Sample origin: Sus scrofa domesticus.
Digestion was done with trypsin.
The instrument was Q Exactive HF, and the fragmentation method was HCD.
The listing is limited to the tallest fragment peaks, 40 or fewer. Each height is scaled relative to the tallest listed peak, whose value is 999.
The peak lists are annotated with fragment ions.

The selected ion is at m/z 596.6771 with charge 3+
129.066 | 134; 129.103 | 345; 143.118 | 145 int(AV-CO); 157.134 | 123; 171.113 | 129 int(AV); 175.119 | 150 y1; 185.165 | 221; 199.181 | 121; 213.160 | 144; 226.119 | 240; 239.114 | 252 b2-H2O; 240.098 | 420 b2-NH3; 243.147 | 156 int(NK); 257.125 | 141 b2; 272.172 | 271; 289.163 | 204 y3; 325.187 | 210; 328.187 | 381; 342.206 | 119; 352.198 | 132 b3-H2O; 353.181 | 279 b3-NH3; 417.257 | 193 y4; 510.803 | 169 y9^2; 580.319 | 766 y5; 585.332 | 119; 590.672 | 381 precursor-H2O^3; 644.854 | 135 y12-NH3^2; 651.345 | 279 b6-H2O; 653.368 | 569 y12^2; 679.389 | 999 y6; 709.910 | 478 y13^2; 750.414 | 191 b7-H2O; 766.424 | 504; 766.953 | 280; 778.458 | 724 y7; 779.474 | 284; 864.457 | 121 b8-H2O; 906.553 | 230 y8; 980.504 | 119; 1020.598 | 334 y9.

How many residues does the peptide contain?
16 residues in total.

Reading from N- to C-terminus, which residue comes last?
R = arginine.

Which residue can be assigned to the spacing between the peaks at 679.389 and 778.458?
With a residue mass of 99.068, valine (V) matches the gap of 99.069.

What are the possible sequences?
QQIIDAVNKVVYKGGR (confident, 99%)

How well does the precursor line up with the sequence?
Since the calculated m/z is 596.6757, the error works out to +2.3 ppm.